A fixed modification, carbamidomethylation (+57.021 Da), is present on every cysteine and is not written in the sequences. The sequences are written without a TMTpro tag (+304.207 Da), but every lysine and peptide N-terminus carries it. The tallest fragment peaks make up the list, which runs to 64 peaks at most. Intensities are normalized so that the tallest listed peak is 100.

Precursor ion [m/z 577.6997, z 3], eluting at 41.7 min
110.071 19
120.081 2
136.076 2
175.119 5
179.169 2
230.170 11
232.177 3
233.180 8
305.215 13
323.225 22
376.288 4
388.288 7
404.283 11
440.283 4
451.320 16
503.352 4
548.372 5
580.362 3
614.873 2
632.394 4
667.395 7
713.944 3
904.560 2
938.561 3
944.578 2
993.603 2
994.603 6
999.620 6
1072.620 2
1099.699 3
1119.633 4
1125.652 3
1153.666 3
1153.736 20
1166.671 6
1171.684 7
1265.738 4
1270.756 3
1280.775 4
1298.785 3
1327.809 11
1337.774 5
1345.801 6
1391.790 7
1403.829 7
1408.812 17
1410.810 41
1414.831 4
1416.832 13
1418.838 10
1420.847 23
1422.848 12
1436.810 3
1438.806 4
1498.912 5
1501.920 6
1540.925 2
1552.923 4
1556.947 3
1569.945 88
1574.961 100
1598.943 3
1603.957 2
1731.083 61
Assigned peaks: 451.32 y1; 580.36 y2; 667.40 y3; 1099.70 y4; 614.87 y5^2+; 1327.81 y6; 404.28 b1; 503.35 b2; 632.39 b3; 1280.78 b6; 376.29 a1; 1731.08 parent; 305.22 cleaved tag
Peptide: VVEKSEK (confidence 90%)
Mods: only the fixed ones
Molecular formula: C59[13C]21H138N12[15N]6O22
Theoretical neutral mass: 1730.0760 Da
Share of listed intensity explained: 21%
Protein: Neurofilament heavy polypeptide (Nefh, P16884)
Organism: Rattus norvegicus
Order not shown by the fragments: none

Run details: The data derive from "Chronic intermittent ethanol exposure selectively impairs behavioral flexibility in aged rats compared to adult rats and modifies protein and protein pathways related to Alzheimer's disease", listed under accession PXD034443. The material is from Rattus norvegicus. Sample conditions: material: hippocampus; time: young adult (8 weeks old at start); tmt mix: ethanol gavage and water gavage rats; fraction: 9. Cleavage enzyme: trypsin. MS/MS acquired on Q Exactive HF.